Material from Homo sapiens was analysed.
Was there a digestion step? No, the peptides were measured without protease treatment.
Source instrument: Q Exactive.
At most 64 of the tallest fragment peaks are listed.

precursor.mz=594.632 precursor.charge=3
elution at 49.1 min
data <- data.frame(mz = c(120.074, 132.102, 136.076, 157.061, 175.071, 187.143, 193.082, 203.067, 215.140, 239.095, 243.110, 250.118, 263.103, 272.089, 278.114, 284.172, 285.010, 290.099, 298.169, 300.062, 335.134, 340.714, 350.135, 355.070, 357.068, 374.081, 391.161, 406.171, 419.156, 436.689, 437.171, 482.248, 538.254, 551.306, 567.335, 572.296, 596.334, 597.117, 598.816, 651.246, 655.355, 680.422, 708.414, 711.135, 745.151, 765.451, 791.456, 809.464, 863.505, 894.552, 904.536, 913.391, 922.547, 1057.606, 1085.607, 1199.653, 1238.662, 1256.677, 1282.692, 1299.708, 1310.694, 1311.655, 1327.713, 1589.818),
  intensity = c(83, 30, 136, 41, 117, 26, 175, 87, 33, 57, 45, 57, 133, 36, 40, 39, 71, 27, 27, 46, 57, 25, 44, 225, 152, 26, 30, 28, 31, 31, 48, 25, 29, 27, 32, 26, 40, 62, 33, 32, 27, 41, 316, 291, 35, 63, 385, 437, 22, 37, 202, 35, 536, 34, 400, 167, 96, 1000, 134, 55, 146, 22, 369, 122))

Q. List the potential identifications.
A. HRSTIITLYNGAFDSS (firm, 99%)

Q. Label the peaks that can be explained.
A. {"imm. Y": 136.076, "y2-18": 175.071, "int. TI-28": 187.143, "y2": 193.082, "int. DS": 203.067, "int. TI": 215.140, "int. NGA": 243.110, "int. YN-28": 250.118, "int. FD": 263.103, "int. YN": 278.114, "y3-18": 290.099, "b5(2+)": 298.169, "int. YNG": 335.134, "int. FDS": 350.135, "int. GAFD": 391.161, "int. YNGA": 406.171, "y4-18": 437.171, "b4": 482.248, "b12-18(2+)": 655.355, "a6": 680.422, "b6": 708.414, "b7-18": 791.456, "b7": 809.464, "a8": 894.552, "b8-18": 904.536, "b8": 922.547, "b9": 1085.607, "b10": 1199.653, "b11-18": 1238.662, "b11": 1256.677, "b12-17": 1310.694, "b12": 1327.713, "b14": 1589.818}

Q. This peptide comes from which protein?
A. Equilibrative nucleobase transporter 1 (SLC43A3, Q8NBI5), residues 154 to 169.

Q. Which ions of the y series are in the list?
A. y2.

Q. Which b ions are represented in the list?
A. b4, b5, b6, b7, b8, b9, b10, b11, b12 and b14.

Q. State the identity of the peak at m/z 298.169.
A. Peak m/z 298.169 -> b5(2+): the first 5 residues (HRSTI), charge 2+.